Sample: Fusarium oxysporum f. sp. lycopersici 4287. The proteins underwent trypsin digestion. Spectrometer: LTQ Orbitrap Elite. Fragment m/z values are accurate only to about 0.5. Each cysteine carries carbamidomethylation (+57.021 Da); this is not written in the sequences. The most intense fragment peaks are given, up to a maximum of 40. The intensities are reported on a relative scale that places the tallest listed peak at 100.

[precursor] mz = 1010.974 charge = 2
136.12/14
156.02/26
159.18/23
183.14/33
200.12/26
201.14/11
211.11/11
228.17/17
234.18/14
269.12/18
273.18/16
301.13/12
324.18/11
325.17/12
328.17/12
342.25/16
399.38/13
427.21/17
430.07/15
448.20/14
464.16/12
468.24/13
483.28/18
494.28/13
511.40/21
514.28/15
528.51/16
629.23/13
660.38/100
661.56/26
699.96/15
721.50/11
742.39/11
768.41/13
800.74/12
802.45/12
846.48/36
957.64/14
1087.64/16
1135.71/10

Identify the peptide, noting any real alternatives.
QVNWYQDIQWPDDVSK
Probability correct: 99%

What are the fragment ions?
{"y6": 660.38, "y7": 846.48, "y6 M+1": 661.56, "a2": 200.12, "immonium W": 159.18, "b4-NH3": 511.40, "b2": 228.17, "y9": 1087.64, "b3": 342.25, "y2": 234.18, "immonium Y": 136.12, "y4": 448.20, "b3-NH3": 325.17, "b6-NH3": 802.45, "b3-H2O": 324.18, "b2-NH3": 211.11}

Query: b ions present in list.
b2 and b3.

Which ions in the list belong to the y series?
y2, y4, y6, y7 and y9.

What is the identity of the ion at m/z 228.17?
The annotation at m/z 228.17 is b2, which stands for the first 2 residues (QV), charge 1+.

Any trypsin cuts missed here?
Count: 0.